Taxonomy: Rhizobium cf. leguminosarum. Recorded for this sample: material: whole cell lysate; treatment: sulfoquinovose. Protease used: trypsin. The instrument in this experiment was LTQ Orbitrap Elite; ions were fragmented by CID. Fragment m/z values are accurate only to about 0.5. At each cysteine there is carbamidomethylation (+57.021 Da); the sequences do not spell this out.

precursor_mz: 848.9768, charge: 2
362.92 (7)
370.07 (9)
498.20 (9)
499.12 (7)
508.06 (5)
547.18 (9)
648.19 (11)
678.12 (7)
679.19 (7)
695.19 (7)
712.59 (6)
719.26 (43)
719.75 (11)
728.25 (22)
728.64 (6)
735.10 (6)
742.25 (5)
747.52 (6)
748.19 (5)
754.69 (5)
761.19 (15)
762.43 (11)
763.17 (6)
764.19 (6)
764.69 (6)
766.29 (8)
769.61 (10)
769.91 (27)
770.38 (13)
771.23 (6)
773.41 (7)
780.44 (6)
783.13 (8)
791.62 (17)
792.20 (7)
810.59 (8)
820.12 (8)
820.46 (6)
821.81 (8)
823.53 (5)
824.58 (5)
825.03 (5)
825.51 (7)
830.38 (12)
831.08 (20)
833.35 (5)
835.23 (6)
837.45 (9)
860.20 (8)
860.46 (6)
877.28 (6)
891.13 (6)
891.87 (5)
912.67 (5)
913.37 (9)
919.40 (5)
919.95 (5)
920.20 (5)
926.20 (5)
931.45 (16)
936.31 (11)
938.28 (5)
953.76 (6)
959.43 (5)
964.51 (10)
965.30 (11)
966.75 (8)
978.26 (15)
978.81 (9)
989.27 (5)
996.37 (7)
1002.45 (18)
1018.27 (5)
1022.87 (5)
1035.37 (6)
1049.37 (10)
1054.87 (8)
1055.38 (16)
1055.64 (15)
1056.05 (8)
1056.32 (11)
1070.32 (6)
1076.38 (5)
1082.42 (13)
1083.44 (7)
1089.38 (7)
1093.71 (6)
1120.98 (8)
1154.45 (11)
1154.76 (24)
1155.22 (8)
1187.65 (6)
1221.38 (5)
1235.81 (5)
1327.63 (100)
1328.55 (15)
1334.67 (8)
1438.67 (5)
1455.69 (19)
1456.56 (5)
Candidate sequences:
  LQQPDLAAVLTAISEK - 99%
Modified residues: none
Monoisotopic mass: 1695.9407 Da
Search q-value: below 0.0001
From protein: Glutathione hydrolase proenzyme (ggt, A0A7Y2R197)
Fragment annotation: {"y5": 547.18, "y6 +T": 648.19, "y7 +L": 761.19, "y8 +V": 860.46, "y9 +A": 931.45, "y10 +A": 1002.45, "y13 +PDL": 1327.63, "y14 +Q": 1455.69, "y14^2": 728.25, "b3 +LQQ": 370.07, "b6 +PDL": 695.19, "b7 +A": 766.29, "b8 +A": 837.45, "b9 +V": 936.31, "b10 +L": 1049.37, "b13 +TAI": 1334.67, "y9-H2O": 913.37, "y14-NH3": 1438.67, "y14-H2O^2": 719.26, "b7-H2O": 748.19, "b9-NH3": 919.40, "y13 isotope": 1328.55, "y14 isotope": 1456.56}